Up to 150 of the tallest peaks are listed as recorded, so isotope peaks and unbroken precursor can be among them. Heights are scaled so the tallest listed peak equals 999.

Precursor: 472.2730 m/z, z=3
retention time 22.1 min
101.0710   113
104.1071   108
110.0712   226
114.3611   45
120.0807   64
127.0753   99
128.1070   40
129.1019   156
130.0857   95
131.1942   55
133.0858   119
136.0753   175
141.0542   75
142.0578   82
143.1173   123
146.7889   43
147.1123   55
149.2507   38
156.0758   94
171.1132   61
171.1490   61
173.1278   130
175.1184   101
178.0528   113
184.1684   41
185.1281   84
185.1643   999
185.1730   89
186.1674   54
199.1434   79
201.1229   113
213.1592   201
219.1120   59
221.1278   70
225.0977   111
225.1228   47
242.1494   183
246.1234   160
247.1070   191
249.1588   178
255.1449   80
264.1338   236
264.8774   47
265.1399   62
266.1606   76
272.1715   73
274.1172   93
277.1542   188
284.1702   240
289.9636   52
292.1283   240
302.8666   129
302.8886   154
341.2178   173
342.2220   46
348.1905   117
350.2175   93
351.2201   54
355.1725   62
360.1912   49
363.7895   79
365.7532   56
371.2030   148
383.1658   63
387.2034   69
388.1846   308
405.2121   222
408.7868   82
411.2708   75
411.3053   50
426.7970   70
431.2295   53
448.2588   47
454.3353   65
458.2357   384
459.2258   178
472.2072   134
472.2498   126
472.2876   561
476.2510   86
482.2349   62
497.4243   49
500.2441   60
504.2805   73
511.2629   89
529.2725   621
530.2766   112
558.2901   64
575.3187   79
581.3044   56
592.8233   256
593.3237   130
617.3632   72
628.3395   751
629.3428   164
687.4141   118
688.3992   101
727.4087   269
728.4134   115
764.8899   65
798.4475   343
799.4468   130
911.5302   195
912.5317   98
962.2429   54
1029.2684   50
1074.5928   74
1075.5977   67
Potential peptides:
#1 VIQYLAVVASSHK (0.99)
Modifications: none
Chemical formula: C65H107N17O18
Monoisotopic mass: 1413.7980 Da
Precursor mass error: -0.6 ppm
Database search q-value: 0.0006
Protein: Myosin-11 (Myh11, O08638)
Location: 191-203
Species: Mus musculus
Neutral mass: 1413.797 Da
Order not fixed by the main ion series: V1-I2
Assignments: 101.0710 [imm(Q)] | 110.0712 [imm(H)] | 129.1019 [y1-18] | 130.0857 [y1-17] | 136.0753 [imm(Y)] | 143.1173 [int. AV-28] | 147.1123 [y1] | 171.1132 [int. AV] | 171.1490 [int. VV-28] | 185.1281 [int. LA] | 185.1643 [a2] | 186.1674 [a2 isotope] | 199.1434 [int. VV] | 213.1592 [b2] | 225.0977 [int. SH] | 242.1494 [int. IQ] | 249.1588 [int. YL-28] | 264.1338 [int. QY-28] | 265.1399 [int. QY-28 isotope] | 266.1606 [y2-18] | 277.1542 [int. YL] | 284.1702 [y2] | 292.1283 [int. QY] | 341.2178 [b3] | 342.2220 [b3 isotope] | 348.1905 [int. YLA] | 371.2030 [y3] | 383.1658 [int. ASSH] | 405.2121 [int. IQY] | 458.2357 [y4] | 476.2510 [int. QYLA] | 504.2805 [b4] | 511.2629 [y5-18] | 529.2725 [y5] | 530.2766 [y5 isotope] | 592.8233 [y11-18^2] | 593.3237 [y11-18^2 isotope] | 617.3632 [b5] | 628.3395 [y6] | 629.3428 [y6 isotope] | 688.3992 [b6] | 727.4087 [y7] | 728.4134 [y7 isotope] | 798.4475 [y8] | 799.4468 [y8 isotope] | 911.5302 [y9] | 912.5317 [y9 isotope] | 1074.5928 [y10] | 1075.5977 [y10 isotope]

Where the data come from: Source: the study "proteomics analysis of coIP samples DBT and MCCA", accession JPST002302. The analysed material came from Mus musculus. Experimental condition: genotype: wild type; treatment: IgG control pull-down. Cleavage enzyme: trypsin. MS2 spectra: HCD, acquired on Q Exactive.